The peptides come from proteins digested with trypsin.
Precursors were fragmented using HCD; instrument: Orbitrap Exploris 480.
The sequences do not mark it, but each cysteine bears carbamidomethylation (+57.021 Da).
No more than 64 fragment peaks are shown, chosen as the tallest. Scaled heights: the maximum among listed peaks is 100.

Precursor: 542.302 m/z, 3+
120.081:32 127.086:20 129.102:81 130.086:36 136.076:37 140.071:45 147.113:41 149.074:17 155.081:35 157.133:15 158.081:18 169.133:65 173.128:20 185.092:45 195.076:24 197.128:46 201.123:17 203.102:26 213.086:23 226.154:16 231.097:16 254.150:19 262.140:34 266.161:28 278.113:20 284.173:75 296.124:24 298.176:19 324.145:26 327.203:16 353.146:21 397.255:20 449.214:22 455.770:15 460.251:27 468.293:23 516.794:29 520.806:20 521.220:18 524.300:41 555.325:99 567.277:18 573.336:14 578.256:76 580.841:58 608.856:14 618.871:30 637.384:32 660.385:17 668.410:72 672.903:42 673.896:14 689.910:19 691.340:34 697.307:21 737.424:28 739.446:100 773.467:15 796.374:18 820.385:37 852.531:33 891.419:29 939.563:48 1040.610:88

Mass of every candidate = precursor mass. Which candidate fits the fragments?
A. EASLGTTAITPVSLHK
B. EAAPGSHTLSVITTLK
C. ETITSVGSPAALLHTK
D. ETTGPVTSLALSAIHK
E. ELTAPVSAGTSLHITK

D, that is, ETTGPVTSLALSAIHK. The matched b and y ions number 3 for A, 1 for B, 2 for C, 13 for D and 1 for E.

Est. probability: 99%
Peaks accounted for: 129.102 (y1-18), 130.086 (y1-17), 147.113 (y1), 203.102 (a2), 213.086 (b2-18), 231.097 (b2), 254.150 (int GPV), 266.161 (y2-18), 284.173 (y2), 298.176 (int PVT), 397.255 (y3), 468.293 (y4), 520.806 (y10^2), 555.325 (y5), 567.277 (b6-18), 618.871 (y12^2), 668.410 (y6), 739.446 (y7), 852.531 (y8), 939.563 (y9), 1040.610 (y10)